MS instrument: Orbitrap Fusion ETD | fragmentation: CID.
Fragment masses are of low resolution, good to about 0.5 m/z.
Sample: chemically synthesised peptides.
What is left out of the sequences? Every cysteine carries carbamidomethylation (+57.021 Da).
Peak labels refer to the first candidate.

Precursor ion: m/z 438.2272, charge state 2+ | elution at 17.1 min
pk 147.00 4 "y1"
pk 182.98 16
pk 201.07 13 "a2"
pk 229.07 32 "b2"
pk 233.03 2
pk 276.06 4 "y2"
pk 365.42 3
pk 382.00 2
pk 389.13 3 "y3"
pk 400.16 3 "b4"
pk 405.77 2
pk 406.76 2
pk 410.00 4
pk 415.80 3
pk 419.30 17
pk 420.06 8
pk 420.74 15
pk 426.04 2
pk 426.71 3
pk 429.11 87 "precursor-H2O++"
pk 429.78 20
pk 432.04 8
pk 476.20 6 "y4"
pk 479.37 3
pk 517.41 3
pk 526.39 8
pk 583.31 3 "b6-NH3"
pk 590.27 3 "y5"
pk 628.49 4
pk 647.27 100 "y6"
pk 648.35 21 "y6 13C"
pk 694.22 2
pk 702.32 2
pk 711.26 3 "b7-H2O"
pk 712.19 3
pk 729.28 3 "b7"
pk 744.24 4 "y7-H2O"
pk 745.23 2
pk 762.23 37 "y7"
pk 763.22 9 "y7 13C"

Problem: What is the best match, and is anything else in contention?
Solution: {"LDGNSLEK": "99%"}

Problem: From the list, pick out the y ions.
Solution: y1, y2, y3, y4, y5, y6 and y7.

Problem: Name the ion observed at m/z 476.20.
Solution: Identity of m/z 476.20: y4 - the last 4 residues (SLEK), charge 1+.